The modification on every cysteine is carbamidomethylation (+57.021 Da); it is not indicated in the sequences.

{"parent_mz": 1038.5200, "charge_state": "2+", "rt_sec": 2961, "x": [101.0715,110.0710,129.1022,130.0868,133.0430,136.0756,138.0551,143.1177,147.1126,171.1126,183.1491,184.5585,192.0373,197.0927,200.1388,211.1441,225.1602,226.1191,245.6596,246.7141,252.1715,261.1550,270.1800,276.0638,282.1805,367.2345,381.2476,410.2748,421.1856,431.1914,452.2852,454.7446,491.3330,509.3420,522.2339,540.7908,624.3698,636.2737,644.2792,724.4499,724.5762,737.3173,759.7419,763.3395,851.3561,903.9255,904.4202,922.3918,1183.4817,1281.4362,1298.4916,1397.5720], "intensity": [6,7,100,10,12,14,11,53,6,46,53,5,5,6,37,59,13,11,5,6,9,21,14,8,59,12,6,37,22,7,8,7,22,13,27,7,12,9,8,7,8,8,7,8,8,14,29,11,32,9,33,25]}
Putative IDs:
  GIVPLAKVDCTANTNTCNK, 99%
Elemental formula: C85H146N26O30S2; Calculated mass: 2075.0140 Da; Precursor mass error: +5.5 ppm; Share of listed intensity explained: 65%; Cleavages seen: 15 of 18; Species: Homo sapiens; Precursor neutral mass: 2075.025 Da; Residues whose order the peaks leave open: G1-I2, L5-A6, C10-T11
Annotation: y1-H2O (129.1022), y1-NH3 (130.0868), C(cam) immonium (133.0430), a2 (143.1177), y1 (147.1126), b2 (171.1126), b3-H2O (252.1715), y2 (261.1550), b3 (270.1800), int. PLA (282.1805), b4 (367.2345), int. VPLA (381.2476), int. PLAK (410.2748), y3 (421.1856), int. PLAKV (509.3420), y4 (522.2339), int. PLAKVD (624.3698), y5 (636.2737), y6 (737.3173), y13^2 (763.3395), y7 (851.3561), y16^2 (903.9255), y16^2 isotope (904.4202), y8 (922.3918), y10 (1183.4817), y11 (1298.4916), y12 (1397.5720)

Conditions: This one is from Homo sapiens. The sample: material: primary fibroblasts; treatment: interleukin 1-beta; extract: cytoplasmic fraction; method: Q Exactive, data-dependent, label-free. Proteins were cut into peptides with trypsin. Fragmentation | HCD.